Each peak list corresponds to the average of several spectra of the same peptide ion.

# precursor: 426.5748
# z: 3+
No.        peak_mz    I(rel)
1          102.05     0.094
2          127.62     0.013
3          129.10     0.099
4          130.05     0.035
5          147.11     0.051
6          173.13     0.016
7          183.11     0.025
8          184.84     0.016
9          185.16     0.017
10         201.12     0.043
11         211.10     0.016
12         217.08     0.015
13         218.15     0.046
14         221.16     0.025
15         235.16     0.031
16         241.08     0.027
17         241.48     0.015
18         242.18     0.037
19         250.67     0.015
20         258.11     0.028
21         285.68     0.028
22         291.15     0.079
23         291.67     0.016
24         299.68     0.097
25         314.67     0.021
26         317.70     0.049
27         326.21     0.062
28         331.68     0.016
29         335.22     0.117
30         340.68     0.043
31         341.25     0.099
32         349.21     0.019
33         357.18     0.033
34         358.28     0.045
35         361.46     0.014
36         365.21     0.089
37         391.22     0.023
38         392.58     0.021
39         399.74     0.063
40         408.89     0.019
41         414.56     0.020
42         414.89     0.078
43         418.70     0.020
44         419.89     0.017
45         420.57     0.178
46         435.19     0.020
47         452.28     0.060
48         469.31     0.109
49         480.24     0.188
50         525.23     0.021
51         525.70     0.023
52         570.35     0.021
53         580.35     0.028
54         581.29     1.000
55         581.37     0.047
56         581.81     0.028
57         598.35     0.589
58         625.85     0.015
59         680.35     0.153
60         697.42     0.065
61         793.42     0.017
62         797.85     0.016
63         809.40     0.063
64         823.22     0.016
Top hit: KLVQEVTDFAK
Match probability: 0.99
Other possibilities: none found
Mods: none | Explained intensity: 79% | Source protein: Albumin (Alb, P07724) | Protein positions: 65-75 | Residues whose order the peaks leave open: K1-L2
Peak annotations: 581.29 = y5; 598.35 = b5; 480.24 = y4; 420.57 = prec-H2O^3+; 680.35 = y6; 469.31 = b4; 129.10 = y1-H2O; 341.25 = b3; 299.68 = b5^2+; 102.05 = immonium E; 365.21 = y3; 291.15 = y5^2+; 697.42 = b6; 809.40 = y7; 399.74 = b7^2+; 452.28 = b4-NH3; 147.11 = y1; 218.15 = y2; 340.68 = y6^2+; 201.12 = y2-NH3; 242.18 = b2; 357.18 = internal VQE; 235.16 = b4^2+; 258.11 = internal QE; 183.11 = y3^2+; 391.22 = b7-NH3^2+; 570.35 = a5; 435.19 = internal TDFA; 349.21 = b6^2+; 331.68 = y6-H2O^2+; 217.08 = internal TD

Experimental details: Taxonomy: Mus musculus. Method used for fragmentation: HCD.